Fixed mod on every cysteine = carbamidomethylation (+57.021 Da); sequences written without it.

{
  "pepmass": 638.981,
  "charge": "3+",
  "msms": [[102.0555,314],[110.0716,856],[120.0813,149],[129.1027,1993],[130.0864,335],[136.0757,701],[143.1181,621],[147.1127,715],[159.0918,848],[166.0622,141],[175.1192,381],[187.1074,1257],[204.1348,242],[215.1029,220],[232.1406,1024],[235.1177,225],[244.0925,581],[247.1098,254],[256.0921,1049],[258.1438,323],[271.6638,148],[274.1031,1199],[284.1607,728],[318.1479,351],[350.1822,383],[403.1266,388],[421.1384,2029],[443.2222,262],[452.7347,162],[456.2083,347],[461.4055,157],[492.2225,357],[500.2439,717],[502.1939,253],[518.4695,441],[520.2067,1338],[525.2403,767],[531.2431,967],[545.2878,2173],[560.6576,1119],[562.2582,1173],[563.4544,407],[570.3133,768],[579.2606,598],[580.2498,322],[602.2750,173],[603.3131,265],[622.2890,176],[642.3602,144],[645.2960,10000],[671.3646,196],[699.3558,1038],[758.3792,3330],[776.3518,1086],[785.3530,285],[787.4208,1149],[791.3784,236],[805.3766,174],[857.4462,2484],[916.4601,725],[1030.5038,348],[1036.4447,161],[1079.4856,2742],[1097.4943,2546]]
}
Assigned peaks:
  175.1192 y1 +R
  545.2878 y4 +PCL
  787.4208 y7 +GGK
  916.4601 y8 +E
  1030.5038 y9 +N
  570.3133 b4
  699.3558 b5 +E
  350.1822 b5^2
  443.2222 b6^2 +W
  500.2439 b7^2 +N
  805.3766 b13-H2O^2
  671.3646 a5
  102.0555 E immonium
  110.0716 H immonium
  136.0757 Y immonium
  159.0918 W immonium
ID: RIYHEWNEGGKPCLR
Certainty: 99%
PTMs: only the fixed ones | Intensity explained: 19% | Bond coverage: 7 of 14 | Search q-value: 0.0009 | Protein match: Acetyl-CoA carboxylase, putative (Tb08.10K10.720, Q57YR7) | Precursor neutral mass: 1913.921 Da | Order not shown by the fragments: R1-H4, G9-K11, P12-L14

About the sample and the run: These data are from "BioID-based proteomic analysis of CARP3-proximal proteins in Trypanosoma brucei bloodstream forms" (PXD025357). Sample origin: Trypanosoma brucei. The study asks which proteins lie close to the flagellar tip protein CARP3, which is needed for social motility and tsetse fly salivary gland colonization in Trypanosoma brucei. The sample: material: cells; time: bloodstream form. The peptides come from proteins digested with trypsin. Measured on Q Exactive. Where isotope peaks gave a fragment's charge, it was converted to its singly charged m/z.